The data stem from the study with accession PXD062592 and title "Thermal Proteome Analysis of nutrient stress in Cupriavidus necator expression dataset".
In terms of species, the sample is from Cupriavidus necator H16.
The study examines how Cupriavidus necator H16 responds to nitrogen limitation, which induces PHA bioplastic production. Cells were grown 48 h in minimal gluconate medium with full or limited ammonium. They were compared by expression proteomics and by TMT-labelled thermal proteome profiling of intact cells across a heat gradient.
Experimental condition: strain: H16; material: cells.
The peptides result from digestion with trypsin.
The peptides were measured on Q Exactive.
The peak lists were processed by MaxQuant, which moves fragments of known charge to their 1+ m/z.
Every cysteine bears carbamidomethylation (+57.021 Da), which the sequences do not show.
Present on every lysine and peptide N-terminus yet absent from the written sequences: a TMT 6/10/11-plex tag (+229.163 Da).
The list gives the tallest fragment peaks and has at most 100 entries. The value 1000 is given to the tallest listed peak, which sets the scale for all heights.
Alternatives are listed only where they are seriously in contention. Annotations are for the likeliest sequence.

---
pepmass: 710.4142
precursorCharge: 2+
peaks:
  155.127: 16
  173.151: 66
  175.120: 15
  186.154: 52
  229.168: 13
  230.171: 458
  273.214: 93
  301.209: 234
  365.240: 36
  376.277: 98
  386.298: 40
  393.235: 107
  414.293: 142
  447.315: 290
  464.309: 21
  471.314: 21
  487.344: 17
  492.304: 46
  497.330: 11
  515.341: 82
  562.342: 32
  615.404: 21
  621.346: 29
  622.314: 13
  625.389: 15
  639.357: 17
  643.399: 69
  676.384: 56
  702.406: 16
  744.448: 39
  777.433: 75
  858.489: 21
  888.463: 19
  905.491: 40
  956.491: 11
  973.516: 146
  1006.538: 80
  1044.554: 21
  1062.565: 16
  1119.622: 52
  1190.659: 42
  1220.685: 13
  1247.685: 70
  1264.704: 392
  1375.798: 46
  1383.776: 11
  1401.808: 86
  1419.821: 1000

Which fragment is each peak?
mz,ion
376.277,y1
447.315,y2
562.342,y3
676.384,y4
777.433,y5
905.491,y6
1006.538,y7
1119.622,y8
301.209,b1
414.293,b2
515.341,b3
643.399,b4
744.448,b5
858.489,b6
973.516,b7
1044.554,b8
888.463,y6-NH3
497.330,b3-H2O
625.389,b4-H2O
956.491,b7-NH3
273.214,a1
386.298,a2
487.344,a3
615.404,a4
1419.821,p
230.171,tag ion

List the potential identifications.
1. ALTQTNDAK (prob. 0.99)

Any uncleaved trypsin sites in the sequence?
None.

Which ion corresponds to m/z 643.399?
At m/z 643.399 the ion is b4, which denotes the first 4 residues (ALTQ), charge 1+.